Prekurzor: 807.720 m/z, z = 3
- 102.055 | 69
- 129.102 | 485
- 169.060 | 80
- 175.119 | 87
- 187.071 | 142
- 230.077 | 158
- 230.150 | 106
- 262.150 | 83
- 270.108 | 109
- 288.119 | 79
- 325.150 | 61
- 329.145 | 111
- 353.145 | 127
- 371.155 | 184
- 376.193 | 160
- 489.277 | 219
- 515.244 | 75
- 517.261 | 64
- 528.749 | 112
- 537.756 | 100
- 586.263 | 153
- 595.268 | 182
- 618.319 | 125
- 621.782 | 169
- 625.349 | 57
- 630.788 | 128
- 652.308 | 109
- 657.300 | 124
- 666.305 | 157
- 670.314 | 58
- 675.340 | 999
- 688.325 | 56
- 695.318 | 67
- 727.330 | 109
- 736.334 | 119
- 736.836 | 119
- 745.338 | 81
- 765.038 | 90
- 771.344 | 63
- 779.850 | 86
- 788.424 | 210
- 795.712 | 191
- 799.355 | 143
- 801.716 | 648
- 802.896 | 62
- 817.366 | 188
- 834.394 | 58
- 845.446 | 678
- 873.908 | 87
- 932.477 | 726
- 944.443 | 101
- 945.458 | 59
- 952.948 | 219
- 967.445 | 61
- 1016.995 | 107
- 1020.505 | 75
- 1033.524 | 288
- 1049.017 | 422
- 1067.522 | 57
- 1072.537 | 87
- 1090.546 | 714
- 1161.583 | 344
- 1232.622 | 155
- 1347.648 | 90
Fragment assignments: 175.119 y(1), 262.150 y(2), 376.193 y(3), 489.277 y(4), 618.319 y(5), 675.340 y(6), 788.424 y(7), 845.446 y(8), 932.477 y(9), 1033.524 y(10), 1090.546 y(11), 1161.583 y(12), 1232.622 y(13), 1347.648 y(14), 802.896 y(16)(2+), 952.948 y(19)(2+), 1016.995 y(20)(2+), 1067.522 y(21)(2+), 187.071 b(2), 288.119 b(3), 517.261 b(5), 688.325 b(7), 817.366 b(8), 945.458 b(9), 537.756 b(10)(2+), 595.268 b(11)(2+), 630.788 b(12)(2+), 666.305 b(13)(2+), 745.338 b(15)(2+), 873.908 b(18)(2+), 1072.537 y(11)-H2O, 944.443 y(19)-NH3(2+), 169.060 b(2)-H2O, 270.108 b(3)-H2O, 371.155 b(4)-H2O, 670.314 b(7)-H2O, 799.355 b(8)-H2O, 528.749 b(10)-H2O(2+), 586.263 b(11)-H2O(2+), 621.782 b(12)-H2O(2+), 657.300 b(13)-H2O(2+), 736.334 b(15)-H2O(2+), 779.850 b(16)-H2O(2+), 102.055 a(1), 801.716 parent-H2O(3+), 230.150 int TK, 736.836 b(15)-H2O(2+)+i
What it could be:
1) EGTTKGNEKEDAAGTSGLGELNSR [confident, 99%]
Intensity explained: 80%
Cleavages seen: 21 of 23
Measured neutral mass: 2420.138 Da

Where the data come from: Derived from Homo sapiens. Conditions of this sample: method: strong cation exchange fractionation; extract: strong cation exchange peptide fraction; fraction: SCX fraction 4. Digestion protease: trypsin. Peptides were fragmented with HCD.